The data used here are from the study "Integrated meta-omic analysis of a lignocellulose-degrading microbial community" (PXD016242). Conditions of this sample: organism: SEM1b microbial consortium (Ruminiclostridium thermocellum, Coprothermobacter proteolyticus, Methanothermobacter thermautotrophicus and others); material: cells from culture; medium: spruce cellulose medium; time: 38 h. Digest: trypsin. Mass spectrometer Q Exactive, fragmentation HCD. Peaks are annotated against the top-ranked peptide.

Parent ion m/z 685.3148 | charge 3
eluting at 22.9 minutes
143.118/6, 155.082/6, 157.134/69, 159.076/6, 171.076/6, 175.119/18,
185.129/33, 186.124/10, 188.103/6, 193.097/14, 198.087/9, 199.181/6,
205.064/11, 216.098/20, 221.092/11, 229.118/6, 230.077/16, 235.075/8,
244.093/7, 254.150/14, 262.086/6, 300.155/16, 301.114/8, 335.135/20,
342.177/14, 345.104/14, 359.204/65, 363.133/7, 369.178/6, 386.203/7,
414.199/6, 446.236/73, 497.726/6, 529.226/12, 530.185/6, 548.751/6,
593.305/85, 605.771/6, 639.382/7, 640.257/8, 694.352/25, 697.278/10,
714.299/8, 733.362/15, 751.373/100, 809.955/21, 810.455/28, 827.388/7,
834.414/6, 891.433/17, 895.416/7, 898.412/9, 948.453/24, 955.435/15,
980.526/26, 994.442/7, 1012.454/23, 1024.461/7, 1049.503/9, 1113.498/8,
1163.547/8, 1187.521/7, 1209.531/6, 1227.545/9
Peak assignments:
175.119 y1 +R
359.204 y3 +PS
446.236 y4 +S
593.305 y5 +F
694.352 y6 +T
751.373 y7 +G
898.412 y8 +M(ox)
955.435 y9 +G
1012.454 y10 +G
1113.498 y11 +T
1227.545 y12 +N
185.129 b2 +AL
300.155 b3 +D
414.199 b4 +N
529.226 b5 +D
714.299 b7 +QG
827.388 b8 +L
342.177 y3-NH3
733.362 y7-H2O
834.414 y8-CH4SO
891.433 y9-CH4SO
948.453 y10-CH4SO
994.442 y10-H2O
497.726 y10-H2O++
1049.503 y11-CH4SO
1163.547 y12-CH4SO
1209.531 y12-H2O
640.257 b6-NH3
697.278 b7-NH3
1024.461 b10-H2O
157.134 a2
386.203 a4
159.076 internal-TG
188.103 internal-NT-CO
198.087 internal-NT-H2O
205.064 internal-GM(ox)
216.098 internal-NT
229.118 internal-LD
230.077 internal-DN
244.093 internal-DQ
262.086 internal-GGM(ox)
301.114 internal-DQG
345.104 internal-DND
363.133 internal-TGGM(ox)
Best hit: ALDNDQGLNTGGM(ox)GTFSPSR (very strong, 99%)
Elemental formula: C83H132N26O33S | Calculated monoisotopic mass: 2052.9171 Da | Precursor mass error: +2.7 ppm | Bonds covered: 16 of 19 | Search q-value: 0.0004 | From protein: Phosphoribosylamine--glycine ligase (purD, A3DEU8) | Taxon: Acetivibrio thermocellus